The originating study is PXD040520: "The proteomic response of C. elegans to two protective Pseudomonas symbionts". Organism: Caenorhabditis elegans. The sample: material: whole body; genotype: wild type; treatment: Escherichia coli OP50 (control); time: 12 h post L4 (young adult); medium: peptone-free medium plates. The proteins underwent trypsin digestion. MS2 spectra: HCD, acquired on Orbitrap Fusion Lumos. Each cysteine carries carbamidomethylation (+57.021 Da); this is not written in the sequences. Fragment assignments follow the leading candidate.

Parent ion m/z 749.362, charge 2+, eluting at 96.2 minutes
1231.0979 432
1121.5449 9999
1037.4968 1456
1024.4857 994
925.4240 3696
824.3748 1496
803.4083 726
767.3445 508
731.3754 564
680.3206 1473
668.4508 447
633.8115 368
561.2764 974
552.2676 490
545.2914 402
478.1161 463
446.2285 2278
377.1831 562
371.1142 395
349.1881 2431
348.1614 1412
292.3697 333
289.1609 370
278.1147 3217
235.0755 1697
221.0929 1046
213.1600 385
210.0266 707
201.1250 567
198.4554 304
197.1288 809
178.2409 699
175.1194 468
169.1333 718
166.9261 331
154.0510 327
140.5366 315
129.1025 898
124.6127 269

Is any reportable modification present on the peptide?
No, none to report.

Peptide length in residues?
It contains 14 residues.

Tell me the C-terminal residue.
Arginine, R.

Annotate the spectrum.
175.1194 y1 +R, 680.3206 y5, 824.3748 y7 +GS, 925.4240 y8 +T, 1024.4857 y9 +V, 1121.5449 y10 +P, 561.2764 y10++, 221.0929 b2 +YG, 278.1147 b3 +G, 377.1831 b4 +V, 731.3754 b8, 552.2676 y10-H2O++, 349.1881 a4, 169.1333 internal-VP-CO, 197.1288 internal-VP, 201.1250 internal-VT

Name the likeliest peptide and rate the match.
#1 YGGVPVTGSPFTCR (prob. 0.99)

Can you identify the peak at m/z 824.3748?
What appears at m/z 824.3748 is y7, namely the last 7 residues (GSPFTCR), charge 1+.